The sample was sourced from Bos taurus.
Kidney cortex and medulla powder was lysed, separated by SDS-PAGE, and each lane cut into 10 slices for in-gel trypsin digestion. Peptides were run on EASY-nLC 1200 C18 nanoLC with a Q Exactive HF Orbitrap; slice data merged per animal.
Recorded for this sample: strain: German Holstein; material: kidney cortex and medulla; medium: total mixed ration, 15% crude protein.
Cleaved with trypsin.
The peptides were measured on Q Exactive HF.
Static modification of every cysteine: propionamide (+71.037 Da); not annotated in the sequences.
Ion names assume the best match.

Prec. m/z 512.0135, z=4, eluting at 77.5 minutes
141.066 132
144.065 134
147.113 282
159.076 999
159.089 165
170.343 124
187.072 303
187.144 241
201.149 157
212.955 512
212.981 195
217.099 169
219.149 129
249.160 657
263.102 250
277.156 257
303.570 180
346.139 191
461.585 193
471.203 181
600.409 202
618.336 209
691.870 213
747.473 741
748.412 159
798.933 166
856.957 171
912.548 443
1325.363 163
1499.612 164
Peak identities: 147.11 = y1 +K, 912.55 = y8, 618.34 = y11++ +DHA, 691.87 = y12++ +F, 461.59 = y12+++, 748.41 = y13++ +L, 798.93 = y14++ +T, 187.07 = b2 +DA, 159.08 = a2
Proposed peptide: DAFDTLFDHAPDKLNVVK - 90%
Elemental formula: C93H141N23O29 | Calculated mass: 2044.0266 Da | Precursor mass error: -0.8 ppm | Share of listed intensity explained: 37% | Bonds covered: 7 of 17 | Species: Bos taurus | Order not shown by the fragments: D1-A2, F3-D4, D8-A10, P11-V17